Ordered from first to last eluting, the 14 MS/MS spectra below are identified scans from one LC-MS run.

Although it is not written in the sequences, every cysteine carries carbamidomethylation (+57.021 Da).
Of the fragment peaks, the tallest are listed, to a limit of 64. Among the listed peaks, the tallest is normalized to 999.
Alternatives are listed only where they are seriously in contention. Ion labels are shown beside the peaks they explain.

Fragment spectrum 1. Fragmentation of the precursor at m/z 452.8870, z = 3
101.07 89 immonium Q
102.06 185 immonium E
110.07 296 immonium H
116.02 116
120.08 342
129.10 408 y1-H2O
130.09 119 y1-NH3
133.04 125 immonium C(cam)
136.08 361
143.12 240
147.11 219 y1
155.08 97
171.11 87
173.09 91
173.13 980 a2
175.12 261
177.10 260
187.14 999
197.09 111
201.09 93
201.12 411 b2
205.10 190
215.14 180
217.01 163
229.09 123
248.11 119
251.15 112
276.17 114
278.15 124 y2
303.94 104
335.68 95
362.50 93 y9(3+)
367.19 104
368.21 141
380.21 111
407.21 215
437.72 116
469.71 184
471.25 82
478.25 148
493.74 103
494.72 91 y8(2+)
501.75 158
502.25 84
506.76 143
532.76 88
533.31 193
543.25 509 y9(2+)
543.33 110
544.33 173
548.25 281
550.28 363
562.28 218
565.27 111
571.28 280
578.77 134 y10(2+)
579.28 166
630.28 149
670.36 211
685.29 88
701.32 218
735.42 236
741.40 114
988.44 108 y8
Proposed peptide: SLAPGECHQVMK - high, 90%
Mass error: +4.8 ppm | Bonds covered: 5 of 11

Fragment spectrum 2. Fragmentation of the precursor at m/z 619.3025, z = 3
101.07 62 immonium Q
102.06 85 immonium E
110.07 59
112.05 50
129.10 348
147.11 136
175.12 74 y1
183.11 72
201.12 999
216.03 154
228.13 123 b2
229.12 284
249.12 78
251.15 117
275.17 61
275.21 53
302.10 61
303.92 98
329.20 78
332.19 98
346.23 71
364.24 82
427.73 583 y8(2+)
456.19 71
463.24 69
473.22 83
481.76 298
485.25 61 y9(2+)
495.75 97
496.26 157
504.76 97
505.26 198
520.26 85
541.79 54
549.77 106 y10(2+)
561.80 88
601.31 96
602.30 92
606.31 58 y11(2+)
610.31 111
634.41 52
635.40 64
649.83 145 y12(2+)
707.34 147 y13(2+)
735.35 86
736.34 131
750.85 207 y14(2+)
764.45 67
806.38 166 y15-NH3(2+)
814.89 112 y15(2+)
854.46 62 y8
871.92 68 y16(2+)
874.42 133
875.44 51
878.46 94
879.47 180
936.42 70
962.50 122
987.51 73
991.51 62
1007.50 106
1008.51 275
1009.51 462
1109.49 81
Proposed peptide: LNQSDSIEDPNSPAGRR - very high, 99%
Mass error: +2.0 ppm | Bonds covered: 10 of 16

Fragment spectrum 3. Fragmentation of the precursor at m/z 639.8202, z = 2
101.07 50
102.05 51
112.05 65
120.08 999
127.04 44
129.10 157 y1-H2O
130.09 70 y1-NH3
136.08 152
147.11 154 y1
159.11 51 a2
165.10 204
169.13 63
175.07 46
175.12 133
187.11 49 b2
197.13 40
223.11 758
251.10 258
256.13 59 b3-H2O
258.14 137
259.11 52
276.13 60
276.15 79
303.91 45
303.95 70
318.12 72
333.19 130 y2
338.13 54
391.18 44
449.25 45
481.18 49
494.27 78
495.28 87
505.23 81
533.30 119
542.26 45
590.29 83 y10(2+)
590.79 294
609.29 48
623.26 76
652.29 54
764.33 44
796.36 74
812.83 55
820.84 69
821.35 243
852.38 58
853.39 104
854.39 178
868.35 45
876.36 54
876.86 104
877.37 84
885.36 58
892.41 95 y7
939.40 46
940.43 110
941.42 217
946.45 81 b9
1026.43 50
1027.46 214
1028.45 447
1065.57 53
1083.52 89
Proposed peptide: VSSINDKSDWK - high, 90%
Mass error: +0.5 ppm | Bonds covered: 5 of 10

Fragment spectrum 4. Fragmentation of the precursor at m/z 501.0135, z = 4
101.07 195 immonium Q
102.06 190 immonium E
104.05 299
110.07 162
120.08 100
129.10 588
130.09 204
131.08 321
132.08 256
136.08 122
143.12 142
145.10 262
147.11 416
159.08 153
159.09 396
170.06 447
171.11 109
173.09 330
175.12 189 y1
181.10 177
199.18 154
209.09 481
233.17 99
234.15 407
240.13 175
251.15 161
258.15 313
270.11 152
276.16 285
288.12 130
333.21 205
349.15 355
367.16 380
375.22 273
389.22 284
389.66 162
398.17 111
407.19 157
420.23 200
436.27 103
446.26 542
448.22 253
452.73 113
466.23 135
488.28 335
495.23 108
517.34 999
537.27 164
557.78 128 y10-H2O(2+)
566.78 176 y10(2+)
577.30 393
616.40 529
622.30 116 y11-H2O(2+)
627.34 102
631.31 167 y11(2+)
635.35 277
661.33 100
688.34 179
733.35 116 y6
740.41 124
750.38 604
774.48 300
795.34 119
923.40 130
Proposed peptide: LKEQQLEEAAKEQEATR - high, 90%
Mass error: +3.7 ppm | Bonds covered: 4 of 16
Likely also present: WLHNEDQMAVEK (3+, m/z 500.57): y1 147.11, y2 276.16, y3 375.22, y5 577.30, b6 795.34, b7 923.40

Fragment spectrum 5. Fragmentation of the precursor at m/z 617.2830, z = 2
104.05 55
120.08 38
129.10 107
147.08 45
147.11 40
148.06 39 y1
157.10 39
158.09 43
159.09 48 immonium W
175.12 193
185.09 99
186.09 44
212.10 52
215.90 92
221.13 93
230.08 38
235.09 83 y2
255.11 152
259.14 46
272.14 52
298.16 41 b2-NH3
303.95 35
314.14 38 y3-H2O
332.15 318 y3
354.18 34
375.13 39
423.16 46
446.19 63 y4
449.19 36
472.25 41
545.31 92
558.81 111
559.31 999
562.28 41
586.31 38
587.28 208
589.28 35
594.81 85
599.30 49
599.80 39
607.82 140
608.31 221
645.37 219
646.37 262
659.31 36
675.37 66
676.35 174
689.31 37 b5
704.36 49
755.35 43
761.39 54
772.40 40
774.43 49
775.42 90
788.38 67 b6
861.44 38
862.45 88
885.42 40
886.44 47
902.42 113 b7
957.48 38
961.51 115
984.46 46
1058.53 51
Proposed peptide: WKDCVVNPSE - high, 90%
Mass error: +1.5 ppm | Bonds covered: 5 of 9

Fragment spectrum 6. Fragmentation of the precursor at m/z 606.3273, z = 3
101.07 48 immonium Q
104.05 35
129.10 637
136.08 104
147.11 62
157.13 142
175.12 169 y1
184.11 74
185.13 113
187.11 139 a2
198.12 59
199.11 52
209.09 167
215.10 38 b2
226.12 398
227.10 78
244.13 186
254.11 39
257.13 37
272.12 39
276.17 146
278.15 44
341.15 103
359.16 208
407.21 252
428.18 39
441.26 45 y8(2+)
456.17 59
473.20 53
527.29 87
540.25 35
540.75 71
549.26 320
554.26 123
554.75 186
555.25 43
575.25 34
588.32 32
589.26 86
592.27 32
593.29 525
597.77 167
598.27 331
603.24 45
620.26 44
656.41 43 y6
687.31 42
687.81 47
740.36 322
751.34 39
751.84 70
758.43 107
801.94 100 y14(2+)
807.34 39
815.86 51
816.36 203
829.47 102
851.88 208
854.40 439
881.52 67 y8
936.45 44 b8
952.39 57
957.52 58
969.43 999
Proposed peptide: DVNERPPQPQASIPLR - high, 90%
Mass error: +0.5 ppm | Bonds covered: 4 of 15
Likely also present: DKDNFWMTR (2+, m/z 606.78): b2 244.13, y2 276.17, b3 359.16, y3 407.21, b4 473.20, y4 593.29, y5 740.36, y6 854.40, y7 969.43

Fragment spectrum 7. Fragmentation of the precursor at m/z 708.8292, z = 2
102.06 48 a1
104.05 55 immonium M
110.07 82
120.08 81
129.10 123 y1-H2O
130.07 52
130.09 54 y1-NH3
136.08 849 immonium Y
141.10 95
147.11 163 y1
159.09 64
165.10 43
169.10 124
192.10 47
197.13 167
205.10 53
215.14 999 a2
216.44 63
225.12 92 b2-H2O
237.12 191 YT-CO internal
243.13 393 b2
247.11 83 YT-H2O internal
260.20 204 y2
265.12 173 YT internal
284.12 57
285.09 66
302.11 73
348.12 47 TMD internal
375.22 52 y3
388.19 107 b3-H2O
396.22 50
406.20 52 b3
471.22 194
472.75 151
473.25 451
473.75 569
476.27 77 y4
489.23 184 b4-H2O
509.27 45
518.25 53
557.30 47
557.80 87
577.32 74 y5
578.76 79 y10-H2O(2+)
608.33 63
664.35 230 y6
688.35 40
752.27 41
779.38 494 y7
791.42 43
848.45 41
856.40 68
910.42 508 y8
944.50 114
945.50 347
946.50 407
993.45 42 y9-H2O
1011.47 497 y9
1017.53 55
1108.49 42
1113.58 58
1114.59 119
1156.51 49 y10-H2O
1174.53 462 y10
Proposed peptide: EIYTMDSTTDIK - high, 90%
Mass error: -3.6 ppm | Bonds covered: 10 of 11

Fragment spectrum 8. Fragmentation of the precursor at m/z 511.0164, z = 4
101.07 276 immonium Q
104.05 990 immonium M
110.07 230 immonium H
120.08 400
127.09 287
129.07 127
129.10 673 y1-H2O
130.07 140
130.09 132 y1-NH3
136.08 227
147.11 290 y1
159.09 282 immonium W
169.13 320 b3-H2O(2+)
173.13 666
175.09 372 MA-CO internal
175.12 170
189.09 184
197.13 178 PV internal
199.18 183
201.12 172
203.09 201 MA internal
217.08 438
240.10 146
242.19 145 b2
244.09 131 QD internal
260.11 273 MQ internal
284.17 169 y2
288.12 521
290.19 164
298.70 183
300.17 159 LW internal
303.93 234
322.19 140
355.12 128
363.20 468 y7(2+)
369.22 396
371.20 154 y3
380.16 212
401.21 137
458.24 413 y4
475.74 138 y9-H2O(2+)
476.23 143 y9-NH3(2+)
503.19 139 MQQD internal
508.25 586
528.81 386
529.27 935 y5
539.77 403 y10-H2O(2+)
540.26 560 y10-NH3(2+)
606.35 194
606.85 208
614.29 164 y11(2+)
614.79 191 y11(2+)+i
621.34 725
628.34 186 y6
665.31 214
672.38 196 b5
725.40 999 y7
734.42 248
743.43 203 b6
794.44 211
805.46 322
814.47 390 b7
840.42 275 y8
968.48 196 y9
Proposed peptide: LKLWMAAMQQDPVASSHK - very high, 99%
Mass error: +3.9 ppm | Bonds covered: 13 of 17

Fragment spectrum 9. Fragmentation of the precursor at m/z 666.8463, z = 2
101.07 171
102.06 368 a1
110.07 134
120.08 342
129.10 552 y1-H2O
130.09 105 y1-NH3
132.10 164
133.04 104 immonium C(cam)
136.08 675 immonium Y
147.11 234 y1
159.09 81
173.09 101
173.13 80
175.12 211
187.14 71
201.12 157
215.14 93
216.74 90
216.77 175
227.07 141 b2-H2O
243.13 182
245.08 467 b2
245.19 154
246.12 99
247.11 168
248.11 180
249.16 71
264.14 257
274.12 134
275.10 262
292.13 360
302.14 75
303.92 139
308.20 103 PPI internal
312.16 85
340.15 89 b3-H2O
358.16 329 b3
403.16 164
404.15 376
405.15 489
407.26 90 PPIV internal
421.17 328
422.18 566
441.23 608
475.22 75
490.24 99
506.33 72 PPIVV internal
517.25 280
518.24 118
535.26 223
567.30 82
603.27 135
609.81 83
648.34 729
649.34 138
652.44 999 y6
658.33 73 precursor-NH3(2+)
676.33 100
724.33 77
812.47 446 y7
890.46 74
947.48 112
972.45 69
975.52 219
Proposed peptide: EDLYCPPIVVK - very high, 99%
Mass error: -1.1 ppm | Bonds covered: 5 of 10

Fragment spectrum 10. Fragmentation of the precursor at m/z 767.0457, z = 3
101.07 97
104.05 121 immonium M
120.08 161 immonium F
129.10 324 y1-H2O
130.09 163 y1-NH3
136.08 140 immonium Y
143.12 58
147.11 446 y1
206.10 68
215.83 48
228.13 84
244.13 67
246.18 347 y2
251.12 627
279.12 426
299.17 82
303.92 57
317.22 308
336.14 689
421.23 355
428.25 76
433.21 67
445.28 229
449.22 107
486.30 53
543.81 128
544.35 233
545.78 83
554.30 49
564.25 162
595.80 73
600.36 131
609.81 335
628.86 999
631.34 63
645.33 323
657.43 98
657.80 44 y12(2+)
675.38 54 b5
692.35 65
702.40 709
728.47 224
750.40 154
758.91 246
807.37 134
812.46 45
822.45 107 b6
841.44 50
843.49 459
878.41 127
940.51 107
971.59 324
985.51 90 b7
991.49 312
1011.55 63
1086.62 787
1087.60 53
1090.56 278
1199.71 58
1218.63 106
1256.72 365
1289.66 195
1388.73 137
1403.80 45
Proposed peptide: RYELLFYPTDGSVEMHDVK - high, 90%
Mass error: +7.0 ppm | Bonds covered: 5 of 18
Likely also present: MFGIDKDAIVQAVK (2+, m/z 767.92): b2 279.12, y3 317.22, b3 336.14, y4 445.28, b4 449.22, y5 544.35, b5 564.25, y6 657.43, b6 692.35, y7 728.47, b7 807.37, y8 843.49, b8 878.41, y9 971.59, b9 991.49, y10 1086.62, b10 1090.56, b11 1218.63, y12 1256.72, b12 1289.66, b13 1388.73, y13 1403.80

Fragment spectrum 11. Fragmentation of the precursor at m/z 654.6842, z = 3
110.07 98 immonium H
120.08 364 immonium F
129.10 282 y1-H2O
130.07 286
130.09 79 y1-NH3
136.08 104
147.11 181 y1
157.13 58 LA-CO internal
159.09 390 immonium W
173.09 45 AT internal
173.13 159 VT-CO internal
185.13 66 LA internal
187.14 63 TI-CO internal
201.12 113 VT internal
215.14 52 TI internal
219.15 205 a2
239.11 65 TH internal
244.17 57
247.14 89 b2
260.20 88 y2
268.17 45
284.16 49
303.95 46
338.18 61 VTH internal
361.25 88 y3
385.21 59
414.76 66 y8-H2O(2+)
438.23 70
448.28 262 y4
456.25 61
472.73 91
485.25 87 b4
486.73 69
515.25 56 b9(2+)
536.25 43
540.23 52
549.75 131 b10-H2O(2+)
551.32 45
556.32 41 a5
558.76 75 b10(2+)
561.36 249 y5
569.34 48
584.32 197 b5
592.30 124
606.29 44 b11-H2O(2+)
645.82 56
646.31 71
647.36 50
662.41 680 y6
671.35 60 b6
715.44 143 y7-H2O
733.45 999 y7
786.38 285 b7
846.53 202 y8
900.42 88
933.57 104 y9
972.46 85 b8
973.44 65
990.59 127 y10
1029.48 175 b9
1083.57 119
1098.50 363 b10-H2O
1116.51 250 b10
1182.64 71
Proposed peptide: FVTHVSDWGSLATISTIK - very high, 99%
Mass error: +2.5 ppm | Bonds covered: 15 of 17

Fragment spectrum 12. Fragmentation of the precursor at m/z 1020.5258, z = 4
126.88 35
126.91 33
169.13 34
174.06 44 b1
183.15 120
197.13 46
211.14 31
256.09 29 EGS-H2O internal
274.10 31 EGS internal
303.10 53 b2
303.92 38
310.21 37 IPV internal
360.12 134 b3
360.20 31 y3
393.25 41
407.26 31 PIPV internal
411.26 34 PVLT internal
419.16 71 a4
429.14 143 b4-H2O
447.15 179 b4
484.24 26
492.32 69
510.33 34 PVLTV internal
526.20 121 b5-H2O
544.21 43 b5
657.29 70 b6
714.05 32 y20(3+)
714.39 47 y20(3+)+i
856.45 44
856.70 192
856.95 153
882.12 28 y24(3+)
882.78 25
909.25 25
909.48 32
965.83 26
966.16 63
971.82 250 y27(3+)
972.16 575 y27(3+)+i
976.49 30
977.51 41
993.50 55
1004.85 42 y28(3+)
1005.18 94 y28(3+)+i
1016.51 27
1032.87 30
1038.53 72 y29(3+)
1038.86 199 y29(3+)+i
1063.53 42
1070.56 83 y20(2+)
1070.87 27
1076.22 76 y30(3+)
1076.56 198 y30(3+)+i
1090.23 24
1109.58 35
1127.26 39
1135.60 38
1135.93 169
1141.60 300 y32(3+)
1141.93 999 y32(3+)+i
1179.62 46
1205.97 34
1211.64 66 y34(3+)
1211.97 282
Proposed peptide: [+42.0106]-MEGSPIPVLTVPTAPYEDQRPTGGGGLRRPTGLFEGQR - high, 90%
Mass error: +1.1 ppm | Bonds covered: 13 of 37

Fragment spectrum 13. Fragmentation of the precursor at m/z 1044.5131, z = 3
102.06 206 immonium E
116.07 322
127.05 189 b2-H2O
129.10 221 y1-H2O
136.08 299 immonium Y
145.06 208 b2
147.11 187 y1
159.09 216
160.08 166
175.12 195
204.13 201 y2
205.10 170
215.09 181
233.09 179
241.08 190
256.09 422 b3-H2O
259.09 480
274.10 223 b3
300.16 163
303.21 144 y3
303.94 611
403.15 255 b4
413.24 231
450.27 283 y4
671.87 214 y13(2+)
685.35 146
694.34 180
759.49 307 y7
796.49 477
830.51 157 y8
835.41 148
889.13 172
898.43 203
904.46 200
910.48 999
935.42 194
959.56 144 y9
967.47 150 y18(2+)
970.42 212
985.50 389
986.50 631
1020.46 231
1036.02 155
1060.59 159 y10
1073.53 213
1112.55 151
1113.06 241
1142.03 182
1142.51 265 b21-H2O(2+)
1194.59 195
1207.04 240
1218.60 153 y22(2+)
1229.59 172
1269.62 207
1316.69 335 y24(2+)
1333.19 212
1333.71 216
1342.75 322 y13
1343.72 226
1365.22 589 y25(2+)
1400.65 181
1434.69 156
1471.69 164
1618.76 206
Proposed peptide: GSEEPPVFLEIHYM[+15.9949]GSPNATEAPLVFVGK - high, 90%
Mass error: -4.7 ppm | Bonds covered: 15 of 28

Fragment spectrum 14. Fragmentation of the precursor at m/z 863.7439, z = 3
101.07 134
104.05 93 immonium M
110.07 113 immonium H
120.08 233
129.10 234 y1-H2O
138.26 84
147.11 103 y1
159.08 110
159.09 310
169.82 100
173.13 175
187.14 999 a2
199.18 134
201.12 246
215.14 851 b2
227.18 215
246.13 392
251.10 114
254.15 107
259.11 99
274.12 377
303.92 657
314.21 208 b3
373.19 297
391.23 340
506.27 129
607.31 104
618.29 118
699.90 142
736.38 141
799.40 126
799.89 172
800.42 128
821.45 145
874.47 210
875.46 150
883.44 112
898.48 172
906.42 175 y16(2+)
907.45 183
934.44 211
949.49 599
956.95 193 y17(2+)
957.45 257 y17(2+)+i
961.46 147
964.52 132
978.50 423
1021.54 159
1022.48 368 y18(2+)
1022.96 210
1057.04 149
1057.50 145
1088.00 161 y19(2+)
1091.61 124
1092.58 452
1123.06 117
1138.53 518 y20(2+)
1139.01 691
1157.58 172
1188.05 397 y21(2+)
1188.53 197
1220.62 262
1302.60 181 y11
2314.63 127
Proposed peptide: TLVTMMTMAGHLSESLMNHLEDK - high, 90%
Mass error: -0.3 ppm | Bonds covered: 8 of 22
Likely also present: CIVVEEGKEILVGDVGATITDPFK (3+, m/z 863.79): b2 274.12, b3 373.19, y3 391.23, y5 607.31, y7 821.45, y12 1220.62

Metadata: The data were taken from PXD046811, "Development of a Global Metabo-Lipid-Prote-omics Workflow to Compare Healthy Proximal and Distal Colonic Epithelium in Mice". Material from Mus musculus was analysed. The sample: genotype: wild type; health: healthy. Enzymatic digestion was performed using trypsin. MS2 spectra: HCD, acquired on Q Exactive HF-X.